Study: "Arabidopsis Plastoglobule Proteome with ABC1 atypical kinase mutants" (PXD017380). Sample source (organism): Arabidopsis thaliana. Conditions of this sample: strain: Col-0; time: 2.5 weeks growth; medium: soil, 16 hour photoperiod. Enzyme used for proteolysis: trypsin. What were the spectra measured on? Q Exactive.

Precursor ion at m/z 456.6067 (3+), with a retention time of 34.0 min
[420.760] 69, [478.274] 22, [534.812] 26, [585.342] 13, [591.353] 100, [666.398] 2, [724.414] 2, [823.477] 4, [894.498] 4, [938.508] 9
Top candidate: SVLIDVRPEALR, 90%
Mods: none
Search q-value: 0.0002
Observed mass: 1366.798 Da
Marked peaks: {"420.760": "y7++", "478.274": "y8++", "534.812": "y9++", "585.342": "y5", "591.353": "y10++", "724.414": "y6-NH3", "823.477": "y7-NH3", "938.508": "y8-NH3"}